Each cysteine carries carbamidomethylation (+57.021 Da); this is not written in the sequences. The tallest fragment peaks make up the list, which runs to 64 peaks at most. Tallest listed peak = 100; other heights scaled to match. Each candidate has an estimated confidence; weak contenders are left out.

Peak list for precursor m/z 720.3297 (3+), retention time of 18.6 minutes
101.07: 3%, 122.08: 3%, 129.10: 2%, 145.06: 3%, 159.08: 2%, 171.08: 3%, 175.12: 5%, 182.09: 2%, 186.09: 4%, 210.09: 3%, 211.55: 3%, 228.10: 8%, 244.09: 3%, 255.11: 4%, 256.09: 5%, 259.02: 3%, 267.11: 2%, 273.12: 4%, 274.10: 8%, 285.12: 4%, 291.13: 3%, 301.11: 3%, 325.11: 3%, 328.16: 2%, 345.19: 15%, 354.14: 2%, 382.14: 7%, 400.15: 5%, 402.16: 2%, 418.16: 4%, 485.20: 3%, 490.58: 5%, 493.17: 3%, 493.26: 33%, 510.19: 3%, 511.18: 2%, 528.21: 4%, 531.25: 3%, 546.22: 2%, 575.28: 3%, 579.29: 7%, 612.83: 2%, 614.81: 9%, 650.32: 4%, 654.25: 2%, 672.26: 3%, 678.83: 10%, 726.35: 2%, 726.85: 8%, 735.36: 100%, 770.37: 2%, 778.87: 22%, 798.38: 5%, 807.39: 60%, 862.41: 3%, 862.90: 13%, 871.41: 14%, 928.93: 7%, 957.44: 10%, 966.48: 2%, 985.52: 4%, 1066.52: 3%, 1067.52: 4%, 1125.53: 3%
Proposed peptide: GSTGDQGSP[Oxidation]GAAGDQGLRGEP[Oxidation]GR 0.75; another sequence or form 0.25
Peak identities:
immonium Q: 101.07
b2: 145.06
internal TG: 159.08
internal P[Oxidation]G: 171.08
y1: 175.12
internal QG: 186.09
b3-H2O: 228.10
internal DQ: 244.09
internal QGS-H2O: 255.11
internal TGD-H2O: 256.09
internal QGS: 273.12
internal TGD: 274.10
b4-H2O: 285.12
internal GDQ: 301.11
y3-NH3: 328.16
y3: 345.19
b5-H2O: 400.15
internal TGDQ: 402.16
b5: 418.16
internal P[Oxidation]GAAGD: 485.20
y9²⁺: 493.26
b6-H2O: 528.21
y5: 531.25
b6: 546.22
y11²⁺: 579.29
y12²⁺: 614.81
y13²⁺: 650.32
b8-H2O: 672.26
y14²⁺: 678.83
y15-H2O²⁺: 726.35
y15-NH3²⁺: 726.85
y15²⁺: 735.36
y16-NH3²⁺: 770.37
y16²⁺: 778.87
y17-H2O²⁺: 798.38
y17²⁺: 807.39
y18-H2O²⁺: 862.41
y18-NH3²⁺: 862.90
y18²⁺: 871.41
y19²⁺: 928.93
y20²⁺: 957.44
y9: 985.52

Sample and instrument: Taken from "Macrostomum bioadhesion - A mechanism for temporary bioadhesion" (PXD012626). The sample originates from Macrostomum lignano. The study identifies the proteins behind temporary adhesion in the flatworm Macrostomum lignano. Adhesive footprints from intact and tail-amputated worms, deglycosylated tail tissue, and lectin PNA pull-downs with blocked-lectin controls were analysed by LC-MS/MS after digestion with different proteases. Cleavage enzyme: trypsin. Recorded with HCD fragmentation (instrument: Q Exactive).